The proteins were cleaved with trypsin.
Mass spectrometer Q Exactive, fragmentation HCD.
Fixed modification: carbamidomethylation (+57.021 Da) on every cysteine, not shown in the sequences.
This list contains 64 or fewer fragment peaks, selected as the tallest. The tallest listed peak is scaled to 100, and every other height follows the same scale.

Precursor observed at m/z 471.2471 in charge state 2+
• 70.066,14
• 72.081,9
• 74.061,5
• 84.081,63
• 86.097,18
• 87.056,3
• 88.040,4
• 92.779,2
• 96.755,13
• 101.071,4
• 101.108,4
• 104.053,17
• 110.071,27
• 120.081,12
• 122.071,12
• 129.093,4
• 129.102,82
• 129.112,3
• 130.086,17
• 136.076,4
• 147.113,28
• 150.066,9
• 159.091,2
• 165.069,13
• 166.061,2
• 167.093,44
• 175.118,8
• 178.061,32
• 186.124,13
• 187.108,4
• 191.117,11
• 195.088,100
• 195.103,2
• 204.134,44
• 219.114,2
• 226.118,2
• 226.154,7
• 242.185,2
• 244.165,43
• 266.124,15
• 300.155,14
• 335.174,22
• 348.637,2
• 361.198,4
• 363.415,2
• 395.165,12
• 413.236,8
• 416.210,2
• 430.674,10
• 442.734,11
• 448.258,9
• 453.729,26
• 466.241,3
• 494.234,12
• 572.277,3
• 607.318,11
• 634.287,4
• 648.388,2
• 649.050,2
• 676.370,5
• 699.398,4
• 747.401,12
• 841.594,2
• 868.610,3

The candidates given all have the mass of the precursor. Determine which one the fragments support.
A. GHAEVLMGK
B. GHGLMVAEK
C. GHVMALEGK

The answer is A.

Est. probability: 99%
What each peak is: y1 147.113, y2 204.134, y3 335.174, y4 448.258, y6 676.370, y7 747.401, y8^2 442.734, b2 195.088, b3 266.124, b4 395.165, b5 494.234, b6 607.318, y1-H2O 129.102, y1-NH3 130.086, y2-H2O 186.124, y2-NH3 187.108, a2 167.093, a5 466.241, internal AEV 300.155, internal AEVL 413.236, immonium V 72.081, immonium K-NH3 84.081, immonium L/I 86.097, immonium K 101.108, immonium M 104.053, immonium H 110.071